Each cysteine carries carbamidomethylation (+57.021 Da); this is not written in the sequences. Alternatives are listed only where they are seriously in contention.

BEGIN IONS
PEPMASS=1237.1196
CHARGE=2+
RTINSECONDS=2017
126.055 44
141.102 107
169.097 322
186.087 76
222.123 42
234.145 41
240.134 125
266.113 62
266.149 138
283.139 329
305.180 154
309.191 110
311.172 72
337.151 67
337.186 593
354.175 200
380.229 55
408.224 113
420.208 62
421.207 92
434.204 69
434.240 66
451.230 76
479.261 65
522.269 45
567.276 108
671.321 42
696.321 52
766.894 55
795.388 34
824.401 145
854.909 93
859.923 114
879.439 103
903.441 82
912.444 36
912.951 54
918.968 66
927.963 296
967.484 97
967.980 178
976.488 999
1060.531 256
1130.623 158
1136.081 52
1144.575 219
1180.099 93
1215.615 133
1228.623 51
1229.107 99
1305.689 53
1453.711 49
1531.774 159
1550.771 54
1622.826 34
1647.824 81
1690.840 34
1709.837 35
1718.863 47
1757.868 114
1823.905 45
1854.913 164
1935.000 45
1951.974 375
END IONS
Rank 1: (+43.01)-AAPAPAPPPEPERPKEVEFDASK - 0.99
Modifications: carbamylation on the N-terminus; Theoretical neutral mass: 2472.2285 Da; Error: -1.6 ppm; Explained intensity: 72%; Organism: Homo sapiens; Stretches of unproven order: P9-E10, P11-E12, R13-E16, S22-K23
Fragment annotation: [(141.102, "int. AP-CO"), (169.097, "int. AP"), (186.087, "b2"), (234.145, "y2"), (240.134, "int. APA"), (266.149, "int. PAP"), (283.139, "b3"), (305.180, "y3"), (337.186, "int. APAP"), (354.175, "b4"), (420.208, "y4"), (421.207, "int. PPPE"), (434.240, "int. PAPAP"), (451.230, "b5"), (522.269, "b6"), (567.276, "y5"), (696.321, "y6"), (766.894, "b15-NH3^2+"), (795.388, "y7"), (879.439, "y15^2+"), (927.963, "y16^2+"), (967.484, "y17-H2O^2+"), (967.980, "y17-NH3^2+"), (976.488, "y17^2+"), (1060.531, "y19^2+"), (1144.575, "y21^2+"), (1180.099, "y22^2+"), (1305.689, "y11"), (1531.774, "y13"), (1757.868, "y15"), (1854.913, "y16"), (1951.974, "y17")]

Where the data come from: Sampled organism(s): Homo sapiens. Sample conditions: clinical group: histologically normal; time: fetal; material: heart; extract: basic reversed-phase peptide fractionation; method: basic reversed-phase fractionation, LTQ Orbitrap Elite; fraction: 07. The protease used was trypsin. Fragmentation method: HCD.